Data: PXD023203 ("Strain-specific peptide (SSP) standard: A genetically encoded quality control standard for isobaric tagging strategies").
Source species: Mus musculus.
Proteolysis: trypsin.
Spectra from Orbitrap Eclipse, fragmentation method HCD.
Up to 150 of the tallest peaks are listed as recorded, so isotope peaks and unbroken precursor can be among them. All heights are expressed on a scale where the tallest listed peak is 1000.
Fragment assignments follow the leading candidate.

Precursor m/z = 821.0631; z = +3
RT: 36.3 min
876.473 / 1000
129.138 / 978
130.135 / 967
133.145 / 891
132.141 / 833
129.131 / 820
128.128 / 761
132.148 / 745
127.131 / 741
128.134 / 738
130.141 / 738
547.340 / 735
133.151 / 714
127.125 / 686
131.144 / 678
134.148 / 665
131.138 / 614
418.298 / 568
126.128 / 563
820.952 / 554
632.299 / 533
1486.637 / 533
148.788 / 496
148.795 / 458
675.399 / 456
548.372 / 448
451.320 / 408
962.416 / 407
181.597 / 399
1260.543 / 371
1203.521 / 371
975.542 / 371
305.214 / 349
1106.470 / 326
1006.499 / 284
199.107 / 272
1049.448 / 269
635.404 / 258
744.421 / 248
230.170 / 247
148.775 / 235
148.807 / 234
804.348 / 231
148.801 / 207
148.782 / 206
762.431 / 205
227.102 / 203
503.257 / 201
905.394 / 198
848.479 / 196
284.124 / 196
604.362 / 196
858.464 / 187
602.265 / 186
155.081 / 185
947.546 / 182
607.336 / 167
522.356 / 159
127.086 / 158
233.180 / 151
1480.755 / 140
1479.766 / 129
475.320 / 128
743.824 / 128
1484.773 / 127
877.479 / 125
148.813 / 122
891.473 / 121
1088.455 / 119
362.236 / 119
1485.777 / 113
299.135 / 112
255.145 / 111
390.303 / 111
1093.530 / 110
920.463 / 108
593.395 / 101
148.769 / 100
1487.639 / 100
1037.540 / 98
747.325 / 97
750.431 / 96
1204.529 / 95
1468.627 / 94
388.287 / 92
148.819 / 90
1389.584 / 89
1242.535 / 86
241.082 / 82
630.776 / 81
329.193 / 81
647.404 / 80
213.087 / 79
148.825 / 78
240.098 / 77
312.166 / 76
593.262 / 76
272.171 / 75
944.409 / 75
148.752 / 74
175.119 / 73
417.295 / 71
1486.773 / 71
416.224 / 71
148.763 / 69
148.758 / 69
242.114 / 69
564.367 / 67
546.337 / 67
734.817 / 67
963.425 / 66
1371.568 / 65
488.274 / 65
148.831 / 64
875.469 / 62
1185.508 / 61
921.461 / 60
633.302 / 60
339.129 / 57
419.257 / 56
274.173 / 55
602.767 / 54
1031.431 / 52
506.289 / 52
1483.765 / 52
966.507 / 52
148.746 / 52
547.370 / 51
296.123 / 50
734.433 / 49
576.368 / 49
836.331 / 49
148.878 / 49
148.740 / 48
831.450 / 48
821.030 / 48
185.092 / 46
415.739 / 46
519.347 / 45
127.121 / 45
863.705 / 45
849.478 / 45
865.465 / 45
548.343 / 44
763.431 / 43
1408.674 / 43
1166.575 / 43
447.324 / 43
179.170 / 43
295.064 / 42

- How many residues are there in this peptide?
  It contains 22 residues.

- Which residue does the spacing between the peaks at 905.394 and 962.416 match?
  The observed gap, 57.022, agrees with the residue mass of glycine (G), 57.021.

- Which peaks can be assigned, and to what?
  175.119 → y1+
272.171 → y2+
329.193 → y3+
416.224 → y4+
503.257 → y5+
632.299 → y6+
747.325 → y7+
804.348 → y8+
905.394 → y9+
962.416 → y10+
1049.448 → y11+
1106.470 → y12+
1203.521 → y13+
602.265 → y13++
1260.543 → y14+
630.776 → y14++
1389.584 → y15+
1486.637 → y16+
743.824 → y16++
418.298 → b1+
547.340 → b2+
675.399 → b3+
762.431 → b4+
876.473 → b5+
975.542 → b6+
255.145 → y2-NH3+
312.166 → y3-NH3+
944.409 → y10-H2O+
1031.431 → y11-H2O+
1088.455 → y12-H2O+
1185.508 → y13-H2O+
593.262 → y13-H2O++
1242.535 → y14-H2O+
1371.568 → y15-H2O+
1468.627 → y16-H2O+
734.817 → y16-H2O++
744.421 → b4-H2O+
858.464 → b5-H2O+
390.303 → a1+
519.347 → a2+
647.404 → a3+
734.433 → a4+
848.479 → a5+
947.546 → a6+
127.086 → int(GP-CO)
155.081 → int(GP)
199.107 → int(PE-CO)
227.102 → int(PE)
242.114 → int(PGS)
284.124 → int(PEG)
299.135 → int(GPGS)
305.214 → cleaved tag
126.128 → reporter ion
127.121 → reporter ion
127.125 → reporter ion
127.131 → reporter ion
128.128 → reporter ion
128.134 → reporter ion
129.131 → reporter ion
129.138 → reporter ion
130.135 → reporter ion
130.141 → reporter ion
131.138 → reporter ion
131.144 → reporter ion
132.141 → reporter ion
132.148 → reporter ion
133.145 → reporter ion
133.151 → reporter ion
134.148 → reporter ion
548.343 → b2+ 13C
602.767 → y13++ 13C
633.302 → y6+ 13C
763.431 → b4+ 13C
849.478 → a5+ 13C
877.479 → b5+ 13C
963.425 → y10+ 13C
1204.529 → y13+ 13C
1487.639 → y16+ 13C

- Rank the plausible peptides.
  [TMTpro]-LEQSNVPEGPGSGTGDESSGPR
Confidence: firm, 99%
Alternative assignments: none
Further peaks fit a co-eluting peptide: [TMTpro]-GLEATDDSPK[TMTpro] [z=2] - y1+ 451.320, b2+ 475.320, y2+ 548.372, b3+ 604.362, y3+ 635.404, y4+ 750.431, b6+ 891.473, y6+ 966.507, b7+ 1006.499, y7+ 1037.540, b8+ 1093.530